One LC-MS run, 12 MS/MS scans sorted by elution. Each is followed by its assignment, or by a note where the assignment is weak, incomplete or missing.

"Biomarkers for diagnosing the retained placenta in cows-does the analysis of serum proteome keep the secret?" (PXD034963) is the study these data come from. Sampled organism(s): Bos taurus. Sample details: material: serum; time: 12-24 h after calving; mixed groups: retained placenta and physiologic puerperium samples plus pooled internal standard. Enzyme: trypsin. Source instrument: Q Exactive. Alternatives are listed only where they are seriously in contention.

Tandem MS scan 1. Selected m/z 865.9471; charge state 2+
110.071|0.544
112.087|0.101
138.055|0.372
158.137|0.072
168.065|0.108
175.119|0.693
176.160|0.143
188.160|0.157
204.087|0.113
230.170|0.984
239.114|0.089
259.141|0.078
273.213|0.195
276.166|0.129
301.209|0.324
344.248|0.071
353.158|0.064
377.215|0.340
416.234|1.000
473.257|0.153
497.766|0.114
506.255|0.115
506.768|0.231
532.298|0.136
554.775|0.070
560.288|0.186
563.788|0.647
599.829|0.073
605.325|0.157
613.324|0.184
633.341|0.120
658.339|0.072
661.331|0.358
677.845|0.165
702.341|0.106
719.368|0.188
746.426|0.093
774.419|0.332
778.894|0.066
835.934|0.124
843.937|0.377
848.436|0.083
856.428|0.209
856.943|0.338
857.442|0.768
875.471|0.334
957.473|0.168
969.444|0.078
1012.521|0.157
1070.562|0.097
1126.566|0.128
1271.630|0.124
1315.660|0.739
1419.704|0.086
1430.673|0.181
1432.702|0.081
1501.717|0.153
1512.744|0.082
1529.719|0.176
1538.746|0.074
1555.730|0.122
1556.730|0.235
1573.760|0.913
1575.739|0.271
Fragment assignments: 175.12 y1 +R, 276.17 y2 +T, 377.22 y3 +T, 506.26 y4 +E, 605.33 y5 +V, 719.37 y6 +N, 856.43 y7 +H, 957.47 y8 +T, 1070.56 y9 +I, 1315.66 y12 +GST, 658.34 y12 2+, 1430.67 y13 +D, 301.21 b1 +[TMT6plex]-A, 416.23 b2 +D, 473.26 b3 +G, 560.29 b4 +S, 661.33 b5 +T, 774.42 b6 +I, 875.47 b7 +T, 1012.52 b8 +H, 506.77 b8 2+, 1126.57 b9 +N, 563.79 b9 2+, 613.32 b10 2+ +V, 677.85 b11 2+ +E, 778.89 b13 2+ +TT, 259.14 y2-NH3, 702.34 y6-NH3, 497.77 b8-H2O 2+, 554.78 b9-H2O 2+, 1538.75 b13-H2O, 273.21 a1, 633.34 a5, 746.43 a6, 856.94 precursor-H2O 2+, 857.44 precursor-NH3 2+, 239.11 internal TH, 353.16 internal THN, 110.07 H immonium, 112.09 R-NH3 immonium, 230.17 whole tag
ID: [TMT6plex]-ADGSTITHNVETTR 75%

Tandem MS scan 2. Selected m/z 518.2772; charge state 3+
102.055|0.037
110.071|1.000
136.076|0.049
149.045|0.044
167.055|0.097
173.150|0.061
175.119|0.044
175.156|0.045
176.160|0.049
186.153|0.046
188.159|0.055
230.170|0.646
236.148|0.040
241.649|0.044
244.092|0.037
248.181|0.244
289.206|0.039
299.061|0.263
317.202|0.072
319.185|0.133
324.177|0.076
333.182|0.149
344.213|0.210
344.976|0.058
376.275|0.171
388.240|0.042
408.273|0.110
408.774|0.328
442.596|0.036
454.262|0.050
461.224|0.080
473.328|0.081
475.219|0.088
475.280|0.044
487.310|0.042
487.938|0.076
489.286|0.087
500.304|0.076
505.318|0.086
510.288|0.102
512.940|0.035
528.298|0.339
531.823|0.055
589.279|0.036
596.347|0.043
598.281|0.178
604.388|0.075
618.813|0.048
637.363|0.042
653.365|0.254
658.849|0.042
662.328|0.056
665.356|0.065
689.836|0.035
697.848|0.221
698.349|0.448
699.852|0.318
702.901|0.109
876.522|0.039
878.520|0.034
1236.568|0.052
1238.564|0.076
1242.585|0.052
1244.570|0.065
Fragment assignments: 376.28 y1 +K[TMT6plex], 505.32 y2 +E, 604.39 y3 +V, 618.81 y8 2+, 317.20 b1 +[TMT6plex]-S, 454.26 b2 +H, 475.22 b6 2+, 589.28 b8 2+ +VE, 487.31 y2-H2O, 289.21 a1, 102.06 E immonium, 110.07 H immonium, 230.17 whole tag
ID: [TMT6plex]-SHC[Carbamidomethyl]IAEVEK[TMT6plex] + a sodium ion in place of a proton (+21.982 Da) (site open) 50%

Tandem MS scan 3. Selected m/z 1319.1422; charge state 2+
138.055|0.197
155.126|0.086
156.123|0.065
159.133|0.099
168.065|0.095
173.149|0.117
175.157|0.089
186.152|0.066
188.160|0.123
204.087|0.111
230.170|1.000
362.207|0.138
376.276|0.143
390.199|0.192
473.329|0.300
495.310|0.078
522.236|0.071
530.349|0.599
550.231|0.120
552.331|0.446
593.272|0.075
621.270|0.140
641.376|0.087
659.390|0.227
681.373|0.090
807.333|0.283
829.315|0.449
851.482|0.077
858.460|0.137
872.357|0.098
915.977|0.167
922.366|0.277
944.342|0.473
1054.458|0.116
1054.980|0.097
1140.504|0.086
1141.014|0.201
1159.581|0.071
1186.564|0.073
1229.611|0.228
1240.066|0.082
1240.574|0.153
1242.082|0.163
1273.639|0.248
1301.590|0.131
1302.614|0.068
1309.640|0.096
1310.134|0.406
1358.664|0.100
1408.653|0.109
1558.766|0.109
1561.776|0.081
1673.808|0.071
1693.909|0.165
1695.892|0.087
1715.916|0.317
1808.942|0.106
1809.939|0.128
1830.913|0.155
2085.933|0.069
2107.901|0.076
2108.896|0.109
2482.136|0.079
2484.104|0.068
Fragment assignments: 376.28 y1 +K[TMT6plex], 473.33 y2 +P, 530.35 y3 +G, 681.37 y4 +E[Cation:Na], 851.48 y6 +AV, 1229.61 y9 +AC[Carbamidomethyl]F, 1358.66 y10 +E, 1715.92 y11 +K[TMT6plex], 858.46 y11 2+, 1830.91 y12 +D, 915.98 y12 2+, 390.20 b1 +[TMT6plex]-C[Carbamidomethyl], 550.23 b2 +C[Carbamidomethyl], 621.27 b3 +A, 807.33 b5 +AD, 922.37 b6 +D, 1408.65 b8 +K[TMT6plex]E, 2107.90 b14, 1054.46 b14 2+, 362.21 a1, 522.24 a2, 593.27 a3, 1310.13 precursor-H2O 2+, 230.17 whole tag, 2108.90 b14 M+1
ID: [TMT6plex]-C[Carbamidomethyl]C[Carbamidomethyl]AADDK[TMT6plex]EAC[Carbamidomethyl]FAVEGPK[TMT6plex] with a sodium ion in place of a proton (+21.982 Da); the site is not settled 90%
Taxon: Bos taurus

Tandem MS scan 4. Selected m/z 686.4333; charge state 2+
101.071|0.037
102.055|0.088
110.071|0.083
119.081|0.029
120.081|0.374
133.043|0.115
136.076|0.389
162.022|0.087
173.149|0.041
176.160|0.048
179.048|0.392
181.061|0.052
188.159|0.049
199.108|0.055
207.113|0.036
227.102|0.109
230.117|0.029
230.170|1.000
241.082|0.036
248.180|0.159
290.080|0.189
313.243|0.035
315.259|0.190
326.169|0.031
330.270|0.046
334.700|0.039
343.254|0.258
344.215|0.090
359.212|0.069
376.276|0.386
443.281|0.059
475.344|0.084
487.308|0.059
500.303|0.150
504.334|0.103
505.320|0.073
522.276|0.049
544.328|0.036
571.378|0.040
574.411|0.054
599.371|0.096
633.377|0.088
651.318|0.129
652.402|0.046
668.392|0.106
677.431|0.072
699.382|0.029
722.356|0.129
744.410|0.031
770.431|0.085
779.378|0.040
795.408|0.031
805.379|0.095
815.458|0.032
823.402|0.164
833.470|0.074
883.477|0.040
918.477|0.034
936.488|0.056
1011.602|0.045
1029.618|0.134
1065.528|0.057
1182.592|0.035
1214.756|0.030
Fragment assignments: 376.28 y1 +K[TMT6plex], 475.34 y2 +V, 574.41 y3 +V, 1029.62 y7, 343.25 b1 +[TMT6plex]-L, 699.38 b4 +P[Oxidation]EN, 1011.60 y7-H2O, 315.26 a1, 677.43 precursor-H2O 2+, 102.06 E immonium, 230.17 whole tag
ID: [TMT6plex]-LP[Oxidation]ENVVVK[TMT6plex] 65%

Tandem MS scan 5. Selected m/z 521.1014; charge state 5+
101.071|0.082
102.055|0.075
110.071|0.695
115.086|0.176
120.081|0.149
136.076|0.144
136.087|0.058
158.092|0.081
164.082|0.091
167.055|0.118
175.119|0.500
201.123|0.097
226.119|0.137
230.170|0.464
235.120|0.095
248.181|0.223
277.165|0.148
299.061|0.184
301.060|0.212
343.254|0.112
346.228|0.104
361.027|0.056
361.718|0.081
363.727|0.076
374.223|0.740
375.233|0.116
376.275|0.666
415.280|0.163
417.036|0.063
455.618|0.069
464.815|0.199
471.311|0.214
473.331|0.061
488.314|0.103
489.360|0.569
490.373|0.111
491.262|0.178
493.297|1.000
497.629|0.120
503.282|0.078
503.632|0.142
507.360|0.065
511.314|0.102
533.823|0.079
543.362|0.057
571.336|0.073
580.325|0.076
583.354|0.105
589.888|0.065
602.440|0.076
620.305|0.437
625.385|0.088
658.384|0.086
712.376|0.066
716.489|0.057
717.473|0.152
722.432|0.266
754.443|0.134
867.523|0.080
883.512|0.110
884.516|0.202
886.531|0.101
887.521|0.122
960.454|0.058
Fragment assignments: 175.12 y1 +R, 375.23 y3 +LS, 488.31 y4 +L, 625.39 y5 +H, 722.43 y6 +P, 361.72 y6 2+, 343.25 b1 +[TMT6plex]-L, 415.28 b3 2+ +K[TMT6plex]E, 464.82 b4 2+ +V, 589.89 b6 2+ +LH, 455.62 b8 3+ +AD, 503.63 b10 3+ +SG, 158.09 y1-NH3, 102.06 E immonium, 110.07 H immonium, 230.17 whole tag
ID: [TMT6plex]-LK[TMT6plex]EVLHADSGPC[Carbamidomethyl]LPHLLSR via the M+1 peak 99%
Explained intensity: 28%
Cleavages seen: 11 of 18
Taxon: Bos taurus

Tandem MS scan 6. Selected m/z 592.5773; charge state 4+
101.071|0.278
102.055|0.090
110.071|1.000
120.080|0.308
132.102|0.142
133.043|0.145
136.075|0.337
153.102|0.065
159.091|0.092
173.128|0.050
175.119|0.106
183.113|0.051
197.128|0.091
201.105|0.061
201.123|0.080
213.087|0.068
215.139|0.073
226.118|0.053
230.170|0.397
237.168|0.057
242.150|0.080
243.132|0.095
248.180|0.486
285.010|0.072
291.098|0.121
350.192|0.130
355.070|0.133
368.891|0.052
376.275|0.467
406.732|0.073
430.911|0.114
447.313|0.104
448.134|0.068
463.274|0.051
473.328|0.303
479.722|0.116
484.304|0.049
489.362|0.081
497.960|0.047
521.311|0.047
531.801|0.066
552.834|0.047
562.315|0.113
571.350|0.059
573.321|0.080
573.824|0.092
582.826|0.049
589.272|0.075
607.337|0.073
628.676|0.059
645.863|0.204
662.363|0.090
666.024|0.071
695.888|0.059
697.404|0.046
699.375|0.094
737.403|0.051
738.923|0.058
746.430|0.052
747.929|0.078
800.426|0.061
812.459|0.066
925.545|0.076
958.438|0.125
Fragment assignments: 132.10 y1 +L, 562.32 b3 +[TMT6plex]-GFQ, 699.38 b4 +H, 350.19 b4 2+, 812.46 b5 +L, 406.73 b5 2+, 925.55 b6 +L, 463.27 b6 2+, 531.80 b7 2+ +H, 695.89 b10 2+ +TLN, 242.15 y2-H2O, 243.13 y2-NH3, 573.32 b8-H2O 2+, 573.82 b8-NH3 2+, 101.07 Q immonium, 110.07 H immonium, 120.08 F immonium, 230.17 whole tag
ID: [TMT6plex]-GFQHLLHTLNQPNHQLQL 75%

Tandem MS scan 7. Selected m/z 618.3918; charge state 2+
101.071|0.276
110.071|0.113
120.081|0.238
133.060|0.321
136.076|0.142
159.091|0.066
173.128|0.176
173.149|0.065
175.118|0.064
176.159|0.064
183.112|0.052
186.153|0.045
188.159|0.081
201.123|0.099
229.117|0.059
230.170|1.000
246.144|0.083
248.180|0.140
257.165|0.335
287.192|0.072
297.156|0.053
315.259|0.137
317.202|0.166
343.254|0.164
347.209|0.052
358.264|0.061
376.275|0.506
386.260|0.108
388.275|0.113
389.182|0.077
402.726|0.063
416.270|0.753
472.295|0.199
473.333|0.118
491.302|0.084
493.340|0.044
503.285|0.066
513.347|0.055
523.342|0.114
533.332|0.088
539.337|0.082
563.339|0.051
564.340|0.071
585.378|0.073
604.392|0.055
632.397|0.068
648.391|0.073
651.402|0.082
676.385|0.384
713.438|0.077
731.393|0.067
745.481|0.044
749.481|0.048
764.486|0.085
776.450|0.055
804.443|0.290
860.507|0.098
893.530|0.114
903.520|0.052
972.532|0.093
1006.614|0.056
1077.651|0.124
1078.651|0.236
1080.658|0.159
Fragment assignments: 376.28 y1 +K[TMT6plex], 491.30 y2 +N[Deamidated], 604.39 y3 +L, 287.19 b1 +[TMT6plex]-G, 386.26 b2 +V, 533.33 b3 +F, 632.40 b4 +V, 745.48 b5 +L, 860.51 b6 +N[Deamidated], 358.26 a2, 120.08 F immonium, 230.17 whole tag
ID: [TMT6plex]-GVFVLN[Deamidated]K[TMT6plex] 99%
Mass error: -0.0 ppm
Explained intensity: 27%
Cleavages seen: 6 of 6
Taxon: Bos taurus

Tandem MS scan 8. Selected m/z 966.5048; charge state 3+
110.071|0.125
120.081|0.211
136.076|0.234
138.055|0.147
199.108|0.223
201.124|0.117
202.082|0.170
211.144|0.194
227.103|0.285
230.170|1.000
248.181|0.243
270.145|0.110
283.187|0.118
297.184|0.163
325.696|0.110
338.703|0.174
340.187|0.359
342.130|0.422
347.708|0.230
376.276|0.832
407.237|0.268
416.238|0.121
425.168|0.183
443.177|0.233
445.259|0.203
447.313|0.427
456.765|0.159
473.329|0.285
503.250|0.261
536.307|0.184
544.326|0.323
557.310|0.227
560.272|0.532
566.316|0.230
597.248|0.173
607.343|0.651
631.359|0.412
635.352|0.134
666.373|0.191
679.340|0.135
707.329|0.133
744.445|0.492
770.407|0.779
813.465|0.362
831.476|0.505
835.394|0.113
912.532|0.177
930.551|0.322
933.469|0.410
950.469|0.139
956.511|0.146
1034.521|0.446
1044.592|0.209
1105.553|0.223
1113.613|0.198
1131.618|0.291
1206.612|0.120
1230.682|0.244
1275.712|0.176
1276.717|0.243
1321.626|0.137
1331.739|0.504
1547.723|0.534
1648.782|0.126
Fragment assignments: 376.28 y1 +K[TMT6plex], 447.31 y2 +A, 607.34 y3 +C[Carbamidomethyl], 770.41 y4 +Y, 933.47 y5 +Y, 1034.52 y6 +T, 1105.55 y7 +A, 1206.61 y8 +T, 1321.63 y9 +D, 136.08 Y immonium, 230.17 whole tag
ID: [TMT6plex]-NQVSLSLSSVTTEDTATYYC[Carbamidomethyl]AK[TMT6plex] via the M+1 peak 70% / [TMT6plex]-N[Deamidated]QVSLSLSSVTTEDTATYYC[Carbamidomethyl]AK[TMT6plex] 20%
Deamidation and a 13C precursor both add about 1 Da.
Taxon: Bos taurus

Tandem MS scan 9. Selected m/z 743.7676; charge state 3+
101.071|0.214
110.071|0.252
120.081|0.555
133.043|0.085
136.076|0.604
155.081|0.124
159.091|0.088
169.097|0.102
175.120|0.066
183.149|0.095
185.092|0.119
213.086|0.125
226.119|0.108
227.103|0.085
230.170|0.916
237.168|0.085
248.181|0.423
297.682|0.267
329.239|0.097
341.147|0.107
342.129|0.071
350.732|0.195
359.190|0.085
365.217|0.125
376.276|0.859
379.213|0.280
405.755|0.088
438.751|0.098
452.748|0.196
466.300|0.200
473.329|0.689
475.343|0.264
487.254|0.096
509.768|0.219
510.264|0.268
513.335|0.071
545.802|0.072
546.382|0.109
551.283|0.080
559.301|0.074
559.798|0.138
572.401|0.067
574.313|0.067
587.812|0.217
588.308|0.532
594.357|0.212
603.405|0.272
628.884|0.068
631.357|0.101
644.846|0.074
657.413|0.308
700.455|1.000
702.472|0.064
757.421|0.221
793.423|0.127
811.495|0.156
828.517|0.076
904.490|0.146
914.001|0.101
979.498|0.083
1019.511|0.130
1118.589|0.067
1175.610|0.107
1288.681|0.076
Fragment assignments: 376.28 y1 +K[TMT6plex], 475.34 y2 +V, 546.38 y3 +A, 603.41 y4 +G, 700.46 y5 +P, 350.73 y5 2+, 828.52 y6 +Q, 329.24 b1 +[TMT6plex]-V, 466.30 b2 +H, 594.36 b3 +Q, 297.68 b3 2+, 757.42 b4 +Y, 379.21 b4 2+, 904.49 b5 +F, 452.75 b5 2+, 1019.51 b6 +N[Deamidated], 510.26 b6 2+, 1118.59 b7 +V, 559.80 b7 2+, 1175.61 b8 +G, 588.31 b8 2+, 1288.68 b9 +L, 644.85 b9 2+, 811.50 y6-NH3, 551.28 b7-NH3 2+, 155.08 internal PG, 226.12 internal QP, 101.07 Q immonium, 110.07 H immonium, 120.08 F immonium, 136.08 Y immonium, 230.17 whole tag
ID: [TMT6plex]-VHQYFN[Deamidated]VGLIQPGAVK[TMT6plex] 99%
Mass error: +3.9 ppm
Explained intensity: 67%
Cleavages seen: 15 of 15
Taxon: Bos taurus

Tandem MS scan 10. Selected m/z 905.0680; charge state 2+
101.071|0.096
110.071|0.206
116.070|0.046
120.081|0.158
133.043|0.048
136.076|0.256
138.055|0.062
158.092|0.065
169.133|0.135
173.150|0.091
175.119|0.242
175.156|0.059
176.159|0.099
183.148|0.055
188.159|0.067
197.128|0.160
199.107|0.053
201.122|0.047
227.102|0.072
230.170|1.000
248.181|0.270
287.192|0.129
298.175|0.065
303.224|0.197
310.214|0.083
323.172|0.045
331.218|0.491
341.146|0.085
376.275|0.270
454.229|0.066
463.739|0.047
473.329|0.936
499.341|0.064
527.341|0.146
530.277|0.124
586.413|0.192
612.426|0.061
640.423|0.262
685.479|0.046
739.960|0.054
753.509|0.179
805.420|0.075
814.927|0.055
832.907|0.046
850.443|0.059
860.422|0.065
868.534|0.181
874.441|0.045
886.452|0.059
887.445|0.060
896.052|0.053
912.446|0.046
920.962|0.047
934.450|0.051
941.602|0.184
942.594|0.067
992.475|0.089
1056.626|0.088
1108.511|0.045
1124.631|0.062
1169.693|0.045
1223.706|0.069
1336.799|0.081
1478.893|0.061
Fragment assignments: 376.28 y1 +K[TMT6plex], 473.33 y2 +P, 586.41 y3 +L, 685.48 y4 +V, 941.60 y7 +GQA, 1056.63 y8 +N[Deamidated], 1169.69 y9 +L, 1478.89 y12 +PVI, 739.96 y12 2+, 331.22 b1 +[TMT6plex]-T, 527.34 b3 +PV, 640.42 b4 +I, 753.51 b5 +L, 868.53 b6 +N[Deamidated], 1223.71 b10, 1336.80 b11 +L, 303.22 a1, 499.34 a3, 612.43 a4, 896.05 precursor-H2O 2+, 169.13 internal PV-CO, 197.13 internal PV, 310.21 internal PVI, 101.07 Q immonium, 230.17 whole tag
ID: [TMT6plex]-TPVILN[Deamidated]GQAVLPK[TMT6plex] 99%
Mass error: +2.1 ppm
Explained intensity: 61%
Cleavages seen: 9 of 12
Taxon: Bos taurus

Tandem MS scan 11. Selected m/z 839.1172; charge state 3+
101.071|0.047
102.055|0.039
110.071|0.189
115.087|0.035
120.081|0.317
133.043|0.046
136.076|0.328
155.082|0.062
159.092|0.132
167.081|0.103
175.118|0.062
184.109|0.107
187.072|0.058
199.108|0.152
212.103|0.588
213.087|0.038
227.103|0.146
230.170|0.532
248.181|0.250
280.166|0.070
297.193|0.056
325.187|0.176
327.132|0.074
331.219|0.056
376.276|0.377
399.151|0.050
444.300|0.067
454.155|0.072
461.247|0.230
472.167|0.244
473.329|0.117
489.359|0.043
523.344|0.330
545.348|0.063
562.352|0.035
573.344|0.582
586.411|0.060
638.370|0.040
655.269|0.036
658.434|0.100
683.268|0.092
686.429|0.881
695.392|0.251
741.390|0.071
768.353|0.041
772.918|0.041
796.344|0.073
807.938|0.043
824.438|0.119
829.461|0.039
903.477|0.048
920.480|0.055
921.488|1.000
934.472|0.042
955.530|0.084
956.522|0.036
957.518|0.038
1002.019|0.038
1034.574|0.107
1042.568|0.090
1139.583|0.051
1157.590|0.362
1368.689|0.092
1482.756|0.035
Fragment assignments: 376.28 y1 +K[TMT6plex], 523.34 y2 +F, 638.37 y3 +D, 695.39 y4 +G, 824.44 y5 +E, 921.49 y6 +P, 461.25 y6 2+, 1034.57 y7 +I, 331.22 b1 +[TMT6plex]-T, 444.30 b2 +L, 573.34 b3 +E, 686.43 b4 +I, 955.53 b7 +PGN[Deamidated], 1042.57 b8 +S, 1157.59 b9 +D, 1368.69 b11 +PN, 903.48 y6-H2O, 1139.58 b9-H2O, 545.35 a3, 658.43 a4, 155.08 internal PG, 184.11 internal PN-CO, 187.07 internal EG, 199.11 internal PE-CO, 212.10 internal PN, 213.09 internal DP, 227.10 internal PE, 325.19 internal PNI, 327.13 internal DPN, 399.15 internal PEGD, 472.17 internal PGN[Deamidated]SD, 102.06 E immonium, 120.08 F immonium, 230.17 whole tag
ID: [TMT6plex]-TLEIPGN[Deamidated]SDPNIIPEGDFK[TMT6plex] 95%
Mass error: +1.5 ppm
Explained intensity: 76%
Cleavages seen: 15 of 18

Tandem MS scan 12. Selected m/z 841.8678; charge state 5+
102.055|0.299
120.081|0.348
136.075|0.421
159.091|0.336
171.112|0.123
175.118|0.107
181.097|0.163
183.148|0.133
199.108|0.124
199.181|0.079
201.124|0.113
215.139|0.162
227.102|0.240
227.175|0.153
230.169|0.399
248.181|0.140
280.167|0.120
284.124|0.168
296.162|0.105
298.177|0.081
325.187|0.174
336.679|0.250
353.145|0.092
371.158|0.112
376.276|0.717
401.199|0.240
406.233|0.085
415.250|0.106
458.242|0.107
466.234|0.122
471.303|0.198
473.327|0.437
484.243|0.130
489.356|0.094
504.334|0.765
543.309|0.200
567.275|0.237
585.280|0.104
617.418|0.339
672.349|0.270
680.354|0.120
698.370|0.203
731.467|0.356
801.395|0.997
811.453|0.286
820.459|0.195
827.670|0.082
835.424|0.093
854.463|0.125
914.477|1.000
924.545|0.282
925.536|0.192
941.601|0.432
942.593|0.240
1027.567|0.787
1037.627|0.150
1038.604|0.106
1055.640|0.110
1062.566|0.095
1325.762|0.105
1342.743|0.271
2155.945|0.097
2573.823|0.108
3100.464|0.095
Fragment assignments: 376.28 y1 +K[TMT6plex], 504.33 y2 +Q, 617.42 y3 +I, 731.47 y4 +N, 941.60 y6 +PL, 471.30 y6 2+, 1055.64 y7 +N, 1342.74 y10 +GET, 820.46 y13 2+ +PTV, 415.25 b2 +[TMT6plex]-AN, 543.31 b3 +Q, 672.35 b4 +E, 801.40 b5 +E, 914.48 b6 +L, 1027.57 b7 +L, 811.45 y13-H2O 2+, 171.11 internal PT-CO, 181.10 internal PT-H2O, 199.11 internal PT, 199.18 internal LL-CO, 201.12 internal SI, 215.14 internal IT, 227.10 internal PE, 227.18 internal LL, 280.17 internal PTV-H2O, 284.12 internal PEG, 298.18 internal PTV, 325.19 internal NPL, 371.16 internal PEGS, 484.24 internal PEGSI, 102.06 E immonium, 230.17 whole tag
ID: [TMT6plex]-ANQEELLPEGSITLIILLTDGDPTVGETNPLNIQK[TMT6plex] via the M+1 peak 90%
Explained intensity: 64%
Cleavages seen: 14 of 34
Taxon: Bos taurus